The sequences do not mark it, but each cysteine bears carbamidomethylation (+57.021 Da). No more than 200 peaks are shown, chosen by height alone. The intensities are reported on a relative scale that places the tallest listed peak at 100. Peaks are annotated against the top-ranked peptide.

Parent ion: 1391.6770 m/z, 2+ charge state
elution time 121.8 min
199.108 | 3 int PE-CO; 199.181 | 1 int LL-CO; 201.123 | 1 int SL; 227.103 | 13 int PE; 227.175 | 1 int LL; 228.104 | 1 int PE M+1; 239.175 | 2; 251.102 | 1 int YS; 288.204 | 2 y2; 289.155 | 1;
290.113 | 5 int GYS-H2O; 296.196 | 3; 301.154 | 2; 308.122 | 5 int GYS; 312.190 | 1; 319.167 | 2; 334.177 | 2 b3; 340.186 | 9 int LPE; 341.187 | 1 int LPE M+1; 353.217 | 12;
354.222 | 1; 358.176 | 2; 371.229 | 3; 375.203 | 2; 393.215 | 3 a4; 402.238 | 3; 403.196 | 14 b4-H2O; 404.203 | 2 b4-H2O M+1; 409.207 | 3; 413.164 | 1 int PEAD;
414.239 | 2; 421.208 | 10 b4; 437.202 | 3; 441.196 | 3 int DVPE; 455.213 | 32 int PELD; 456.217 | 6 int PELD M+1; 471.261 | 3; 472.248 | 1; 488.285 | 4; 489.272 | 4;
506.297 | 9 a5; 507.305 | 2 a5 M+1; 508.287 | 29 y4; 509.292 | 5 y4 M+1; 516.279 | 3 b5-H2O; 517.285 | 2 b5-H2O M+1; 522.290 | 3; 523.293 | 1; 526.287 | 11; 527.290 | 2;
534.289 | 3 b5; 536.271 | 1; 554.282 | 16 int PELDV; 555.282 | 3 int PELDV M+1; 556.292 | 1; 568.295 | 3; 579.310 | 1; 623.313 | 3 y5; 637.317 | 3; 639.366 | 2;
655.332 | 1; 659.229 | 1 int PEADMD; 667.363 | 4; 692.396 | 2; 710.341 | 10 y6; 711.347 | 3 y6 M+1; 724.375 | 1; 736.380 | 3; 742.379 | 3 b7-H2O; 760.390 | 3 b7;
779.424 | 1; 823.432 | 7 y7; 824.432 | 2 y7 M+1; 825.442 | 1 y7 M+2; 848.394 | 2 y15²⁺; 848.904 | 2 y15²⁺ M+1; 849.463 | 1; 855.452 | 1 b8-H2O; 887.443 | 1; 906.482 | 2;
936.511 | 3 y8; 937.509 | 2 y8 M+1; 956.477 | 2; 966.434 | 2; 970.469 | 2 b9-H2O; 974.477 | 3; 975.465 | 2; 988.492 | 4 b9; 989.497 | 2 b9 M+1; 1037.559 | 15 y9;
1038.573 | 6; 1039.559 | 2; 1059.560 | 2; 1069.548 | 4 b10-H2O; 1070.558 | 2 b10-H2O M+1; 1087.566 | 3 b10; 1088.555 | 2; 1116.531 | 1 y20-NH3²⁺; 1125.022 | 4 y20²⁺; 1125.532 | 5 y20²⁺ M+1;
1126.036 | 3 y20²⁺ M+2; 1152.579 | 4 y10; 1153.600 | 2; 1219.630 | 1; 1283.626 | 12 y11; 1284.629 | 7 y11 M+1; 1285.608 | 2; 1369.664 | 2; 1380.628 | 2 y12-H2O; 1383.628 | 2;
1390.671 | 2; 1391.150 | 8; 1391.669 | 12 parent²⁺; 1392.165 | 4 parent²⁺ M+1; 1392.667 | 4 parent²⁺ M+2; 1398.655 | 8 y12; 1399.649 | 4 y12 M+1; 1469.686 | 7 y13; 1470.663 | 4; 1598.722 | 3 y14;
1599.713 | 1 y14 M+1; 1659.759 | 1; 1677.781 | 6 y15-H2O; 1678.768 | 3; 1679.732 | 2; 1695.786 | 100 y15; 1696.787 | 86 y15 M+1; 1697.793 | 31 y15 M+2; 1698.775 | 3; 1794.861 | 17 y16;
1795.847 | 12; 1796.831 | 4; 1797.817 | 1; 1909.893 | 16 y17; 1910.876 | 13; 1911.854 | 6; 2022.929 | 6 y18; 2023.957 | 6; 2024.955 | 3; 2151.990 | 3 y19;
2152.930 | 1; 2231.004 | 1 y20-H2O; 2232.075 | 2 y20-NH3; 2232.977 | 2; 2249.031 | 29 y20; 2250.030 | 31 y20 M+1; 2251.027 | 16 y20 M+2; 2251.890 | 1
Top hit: IGYSLPELDVPEADMDTLLSDGYIR - confident, 99%
Modified residues: none; Formula: C123H192N28O43S; Intensity explained: 77%; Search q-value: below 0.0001; From protein: Probable glycine dehydrogenase (decarboxylating) subunit 2 (gcvPB, A0ABM5LYY3); Position in protein: 18-42; Organism: Bacillus atrophaeus; Order taken from the database: I1-Y3, G22-Y23, I24-R25

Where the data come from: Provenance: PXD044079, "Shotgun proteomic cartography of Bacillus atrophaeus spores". Sample origin: Bacillus atrophaeus ATCC 9372. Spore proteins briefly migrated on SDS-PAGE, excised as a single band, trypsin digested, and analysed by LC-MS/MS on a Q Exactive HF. The sample: strain: ATCC 9372; material: spores; extract: SDS-PAGE single band, trypsin digest. The protease here was trypsin. The mass spectrometer was Q Exactive HF.